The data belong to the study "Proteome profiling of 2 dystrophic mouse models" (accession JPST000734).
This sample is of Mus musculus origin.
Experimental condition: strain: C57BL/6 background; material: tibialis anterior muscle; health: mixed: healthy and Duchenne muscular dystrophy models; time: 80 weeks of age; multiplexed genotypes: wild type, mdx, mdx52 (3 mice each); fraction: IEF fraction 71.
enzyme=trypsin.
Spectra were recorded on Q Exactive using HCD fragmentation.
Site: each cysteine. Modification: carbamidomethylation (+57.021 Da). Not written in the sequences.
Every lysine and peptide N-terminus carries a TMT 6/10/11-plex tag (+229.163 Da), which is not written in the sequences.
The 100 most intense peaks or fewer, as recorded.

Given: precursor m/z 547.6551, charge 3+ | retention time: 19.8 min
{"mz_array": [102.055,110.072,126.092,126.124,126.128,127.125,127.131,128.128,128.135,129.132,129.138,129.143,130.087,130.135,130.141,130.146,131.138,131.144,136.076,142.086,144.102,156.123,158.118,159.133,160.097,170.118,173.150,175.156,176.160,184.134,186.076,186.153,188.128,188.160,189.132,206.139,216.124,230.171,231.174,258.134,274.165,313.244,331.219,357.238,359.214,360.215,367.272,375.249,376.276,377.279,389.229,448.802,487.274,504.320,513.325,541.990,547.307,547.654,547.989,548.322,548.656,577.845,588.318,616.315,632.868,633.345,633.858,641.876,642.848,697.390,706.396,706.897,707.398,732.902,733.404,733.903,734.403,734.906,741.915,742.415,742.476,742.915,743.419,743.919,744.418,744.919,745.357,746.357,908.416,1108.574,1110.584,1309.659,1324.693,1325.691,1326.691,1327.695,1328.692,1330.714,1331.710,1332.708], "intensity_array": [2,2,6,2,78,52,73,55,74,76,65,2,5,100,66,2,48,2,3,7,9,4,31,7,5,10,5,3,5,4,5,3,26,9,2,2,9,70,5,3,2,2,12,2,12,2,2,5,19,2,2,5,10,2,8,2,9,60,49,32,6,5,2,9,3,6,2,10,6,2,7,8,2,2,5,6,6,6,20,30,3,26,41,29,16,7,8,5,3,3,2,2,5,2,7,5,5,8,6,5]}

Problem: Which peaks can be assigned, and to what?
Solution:
  376.276 y1 +K
  367.272 y2 2+ +K
  448.802 y3 2+ +Y
  513.325 y4 2+ +E
  577.845 y5 2+ +E
  641.876 y6 2+ +Q
  359.214 b1 +E
  487.274 b2 +Q
  616.315 b3 +E
  745.357 b4 +E
  908.416 b5 +Y
  633.345 b6 2+ +K
  504.320 y4-H2O 2+
  632.868 y6-H2O 2+
  331.219 a1
  588.318 a3
  547.654 p 3+
  102.055 imm. E
  136.076 imm. Y
  230.171 intact tag
  126.124 tag reporter
  126.128 tag reporter
  127.125 tag reporter
  127.131 tag reporter
  128.128 tag reporter
  128.135 tag reporter
  129.132 tag reporter
  129.138 tag reporter
  129.143 tag reporter
  130.135 tag reporter
  130.141 tag reporter
  130.146 tag reporter
  131.138 tag reporter
  131.144 tag reporter
  231.174 intact tag M+1
  360.215 b1 M+1
  377.279 y1 M+1
  547.989 p 3+ M+1
  548.322 p 3+ M+2
  548.656 p 3+ M+3
  746.357 b4 M+1

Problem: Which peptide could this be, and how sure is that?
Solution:
1. EQEEYKK (99%)

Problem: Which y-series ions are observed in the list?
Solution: y1, y2, y3, y4, y5 and y6.

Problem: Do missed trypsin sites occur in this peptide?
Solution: Missed cleavages: 1; C-terminal to K6.

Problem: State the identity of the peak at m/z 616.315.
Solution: The ion at m/z 616.315 is b3, corresponding to the first 3 residues (EQE), charge 1+.

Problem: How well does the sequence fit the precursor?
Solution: The expected m/z is 547.6536, making the error +2.7 ppm.